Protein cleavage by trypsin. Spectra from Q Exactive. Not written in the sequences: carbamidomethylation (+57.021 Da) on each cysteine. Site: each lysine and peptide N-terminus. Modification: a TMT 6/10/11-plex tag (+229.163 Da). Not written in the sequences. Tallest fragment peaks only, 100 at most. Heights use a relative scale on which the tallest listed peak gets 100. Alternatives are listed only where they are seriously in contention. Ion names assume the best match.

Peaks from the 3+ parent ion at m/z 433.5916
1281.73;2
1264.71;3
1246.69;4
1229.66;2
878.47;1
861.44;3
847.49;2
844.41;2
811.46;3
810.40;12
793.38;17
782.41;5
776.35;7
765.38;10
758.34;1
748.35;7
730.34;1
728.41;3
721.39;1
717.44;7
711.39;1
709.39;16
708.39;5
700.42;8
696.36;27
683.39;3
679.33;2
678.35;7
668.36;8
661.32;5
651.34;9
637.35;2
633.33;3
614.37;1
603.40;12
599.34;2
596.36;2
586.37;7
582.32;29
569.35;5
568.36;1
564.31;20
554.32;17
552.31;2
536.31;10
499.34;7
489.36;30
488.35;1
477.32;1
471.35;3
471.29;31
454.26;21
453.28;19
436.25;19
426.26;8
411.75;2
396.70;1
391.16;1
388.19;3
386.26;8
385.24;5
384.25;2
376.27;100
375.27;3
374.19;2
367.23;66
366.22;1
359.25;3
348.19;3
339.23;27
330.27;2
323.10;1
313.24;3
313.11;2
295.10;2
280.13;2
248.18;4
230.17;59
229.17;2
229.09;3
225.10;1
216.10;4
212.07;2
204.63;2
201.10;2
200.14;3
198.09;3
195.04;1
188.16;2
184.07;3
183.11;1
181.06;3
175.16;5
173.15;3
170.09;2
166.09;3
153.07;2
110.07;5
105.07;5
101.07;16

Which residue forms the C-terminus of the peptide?
Residue: lysine (K).

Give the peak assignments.
y1 = 376.27; y2 = 489.36; y3 = 603.40; y4 = 717.44; b1 = 367.23; b2 = 454.26; b3 = 582.32; b4 = 696.36; b5 = 810.40; y1-NH3 = 359.25; y2-H2O = 471.35; y3-NH3 = 586.37; y4-NH3 = 700.42; b2-H2O = 436.25; b3-H2O = 564.31; b4-H2O = 678.35; b4-NH3 = 679.33; b5-NH3 = 793.38; b5-H2O^2 = 396.70; a1 = 339.23; a2 = 426.26; a3 = 554.32; a4 = 668.36; a5 = 782.41; SQ-H2O internal = 198.09; NN-CO internal = 201.10; SQ internal = 216.10; NN internal = 229.09; immonium Q = 101.07; immonium H = 110.07; whole tag = 230.17

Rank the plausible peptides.
HSQNNLK
Reliability: 99%
Close rivals: -